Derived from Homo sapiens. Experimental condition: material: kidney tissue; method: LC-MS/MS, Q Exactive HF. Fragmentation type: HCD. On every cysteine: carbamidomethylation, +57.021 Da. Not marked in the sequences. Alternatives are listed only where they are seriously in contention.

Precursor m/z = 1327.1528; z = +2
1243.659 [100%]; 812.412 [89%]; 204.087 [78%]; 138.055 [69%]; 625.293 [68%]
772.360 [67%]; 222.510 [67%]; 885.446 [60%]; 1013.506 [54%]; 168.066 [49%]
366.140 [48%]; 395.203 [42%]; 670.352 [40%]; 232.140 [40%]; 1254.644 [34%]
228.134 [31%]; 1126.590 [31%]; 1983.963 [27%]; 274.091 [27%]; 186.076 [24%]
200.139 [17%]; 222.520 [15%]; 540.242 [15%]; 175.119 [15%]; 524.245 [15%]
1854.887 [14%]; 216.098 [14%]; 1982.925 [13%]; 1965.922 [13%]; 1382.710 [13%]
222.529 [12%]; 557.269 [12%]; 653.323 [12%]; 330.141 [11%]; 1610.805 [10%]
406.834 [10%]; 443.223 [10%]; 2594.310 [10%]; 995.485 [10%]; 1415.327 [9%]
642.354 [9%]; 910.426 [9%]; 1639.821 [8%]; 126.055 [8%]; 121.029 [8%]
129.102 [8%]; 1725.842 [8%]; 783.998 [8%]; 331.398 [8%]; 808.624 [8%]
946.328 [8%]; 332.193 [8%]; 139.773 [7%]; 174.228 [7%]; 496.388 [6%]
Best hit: NLSQNIQEDDLQQLQLFTEYGR with an M+1 precursor, highly likely
Mods: none; Formula: C114H178N32O41; Theoretical neutral mass: 2651.2827 Da; Matched intensity: 49%; Backbone bonds with an ion: 18 of 21; Stretches of unproven order: N1-L2, S3-Q4, D10-L11
Peak labels: y1 at 175.119, a2 at 200.139, int SQ at 216.098, b2 at 228.134, y2 at 232.140, int SQN at 330.141, y3 at 395.203, b4 at 443.223, y4 at 524.245, b5-NH3 at 540.242, b5 at 557.269, y5 at 625.293, a6 at 642.354, b6-NH3 at 653.323, b6 at 670.352, y6 at 772.360, y7 at 885.446, b8-NH3 at 910.426, y8-H2O at 995.485, y8 at 1013.506, y9 at 1126.590, y10 at 1254.644, y11 at 1382.710, y13 at 1610.805, y14 at 1725.842, y15 at 1854.887, y16-NH3 at 1965.922, y16 at 1982.925